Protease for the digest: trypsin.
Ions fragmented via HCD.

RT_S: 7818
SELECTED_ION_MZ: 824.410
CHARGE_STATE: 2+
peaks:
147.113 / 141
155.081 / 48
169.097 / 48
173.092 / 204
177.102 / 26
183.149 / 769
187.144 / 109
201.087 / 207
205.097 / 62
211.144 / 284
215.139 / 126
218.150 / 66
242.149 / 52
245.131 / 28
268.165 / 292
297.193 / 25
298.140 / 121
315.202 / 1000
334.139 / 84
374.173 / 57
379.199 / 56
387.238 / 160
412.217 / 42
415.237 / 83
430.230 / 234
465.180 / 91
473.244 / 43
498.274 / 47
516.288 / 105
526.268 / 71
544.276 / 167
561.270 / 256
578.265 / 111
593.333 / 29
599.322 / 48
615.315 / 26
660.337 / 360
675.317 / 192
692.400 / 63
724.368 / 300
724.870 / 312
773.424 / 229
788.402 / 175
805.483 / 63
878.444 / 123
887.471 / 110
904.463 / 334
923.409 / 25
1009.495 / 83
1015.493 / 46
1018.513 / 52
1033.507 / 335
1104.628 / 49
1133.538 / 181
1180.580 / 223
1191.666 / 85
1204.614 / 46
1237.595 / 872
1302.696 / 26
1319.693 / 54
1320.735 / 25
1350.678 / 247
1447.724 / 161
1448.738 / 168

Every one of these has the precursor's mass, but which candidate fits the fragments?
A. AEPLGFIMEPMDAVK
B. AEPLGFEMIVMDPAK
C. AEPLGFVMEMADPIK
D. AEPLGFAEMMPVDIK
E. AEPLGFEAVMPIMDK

It is B, AEPLGFEMIVMDPAK. Matches (b and y ions) = 11 for A, 17 for B, 10 for C, 10 for D and 11 for E.

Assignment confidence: confident
Assignments: 147.11 (y1) | 169.10 (internal PA) | 173.09 (a2) | 177.10 (internal GF-CO) | 183.15 (internal PL-CO) | 201.09 (b2) | 205.10 (internal GF) | 211.14 (internal PL) | 218.15 (y2) | 245.13 (internal MI) | 268.17 (internal PLG) | 297.19 (y3-H2O) | 298.14 (b3) | 315.20 (y3) | 334.14 (internal GFE) | 374.17 (internal EMI) | 412.22 (y4-H2O) | 430.23 (y4) | 465.18 (internal GFEM) | 473.24 (internal EMIV) | 544.28 (internal PLGFE) | 561.27 (y5) | 615.32 (b6) | 660.34 (y6) | 675.32 (internal PLGFEM) | 724.37 (y13^2) | 724.87 (y13^2 iso1) | 773.42 (y7) | 904.46 (y8) | 1015.49 (y9-H2O) | 1033.51 (y9) | 1180.58 (y10) | 1237.60 (y11) | 1350.68 (y12) | 1447.72 (y13) | 1448.74 (y13 iso1)